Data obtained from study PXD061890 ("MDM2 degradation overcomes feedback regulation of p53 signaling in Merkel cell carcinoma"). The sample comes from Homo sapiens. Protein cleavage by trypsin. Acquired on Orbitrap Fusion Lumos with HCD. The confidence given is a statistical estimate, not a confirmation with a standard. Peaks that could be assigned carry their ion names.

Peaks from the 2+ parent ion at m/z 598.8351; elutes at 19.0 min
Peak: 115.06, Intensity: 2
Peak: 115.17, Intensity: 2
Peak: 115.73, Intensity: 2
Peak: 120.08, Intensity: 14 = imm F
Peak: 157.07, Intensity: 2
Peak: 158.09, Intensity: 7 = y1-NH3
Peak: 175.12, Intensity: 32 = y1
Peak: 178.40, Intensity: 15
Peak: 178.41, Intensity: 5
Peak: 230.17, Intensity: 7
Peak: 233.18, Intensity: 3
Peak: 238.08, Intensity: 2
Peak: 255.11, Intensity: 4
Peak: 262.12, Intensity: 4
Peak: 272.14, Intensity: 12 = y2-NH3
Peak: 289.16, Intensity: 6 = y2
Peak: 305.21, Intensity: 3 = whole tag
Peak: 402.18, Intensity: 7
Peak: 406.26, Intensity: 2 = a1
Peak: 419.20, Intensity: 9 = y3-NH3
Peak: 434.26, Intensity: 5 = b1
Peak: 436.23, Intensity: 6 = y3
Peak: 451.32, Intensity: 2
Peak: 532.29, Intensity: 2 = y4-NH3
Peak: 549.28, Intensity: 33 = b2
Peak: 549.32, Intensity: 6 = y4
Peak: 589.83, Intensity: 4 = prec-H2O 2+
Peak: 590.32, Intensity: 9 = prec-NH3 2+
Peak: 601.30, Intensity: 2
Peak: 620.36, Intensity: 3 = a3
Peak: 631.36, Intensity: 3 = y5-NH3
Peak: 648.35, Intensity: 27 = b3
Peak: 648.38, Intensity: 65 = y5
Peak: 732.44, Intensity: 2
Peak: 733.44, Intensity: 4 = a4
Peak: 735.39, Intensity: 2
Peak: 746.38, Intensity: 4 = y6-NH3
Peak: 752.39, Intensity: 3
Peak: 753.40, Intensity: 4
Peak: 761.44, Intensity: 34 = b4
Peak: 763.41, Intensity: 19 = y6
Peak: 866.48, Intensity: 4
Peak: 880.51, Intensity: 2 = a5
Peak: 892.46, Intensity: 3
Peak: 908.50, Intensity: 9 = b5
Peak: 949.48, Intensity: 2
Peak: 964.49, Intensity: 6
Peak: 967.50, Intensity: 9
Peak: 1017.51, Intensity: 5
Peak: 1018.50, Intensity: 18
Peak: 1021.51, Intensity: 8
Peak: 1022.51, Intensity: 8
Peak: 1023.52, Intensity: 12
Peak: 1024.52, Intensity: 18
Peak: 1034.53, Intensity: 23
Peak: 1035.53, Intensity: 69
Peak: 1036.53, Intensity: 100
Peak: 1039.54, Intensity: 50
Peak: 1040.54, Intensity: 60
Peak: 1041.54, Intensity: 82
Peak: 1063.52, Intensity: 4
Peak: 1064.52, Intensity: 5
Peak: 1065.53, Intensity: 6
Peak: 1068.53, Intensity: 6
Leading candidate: (tmtpro)-EDVIFNR [0.99]
Mods: a TMTpro tag on the N-terminus; Elemental formula: C47[13C]7H86N12[15N]2O16; Intensity explained: 36%; Bond coverage: 6 of 6; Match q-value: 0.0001; Source protein: Sulfotransferase 1E1 (SULT1E1, P49888); Location: 71-77; Organism: Homo sapiens; Observed mass: 1195.656 Da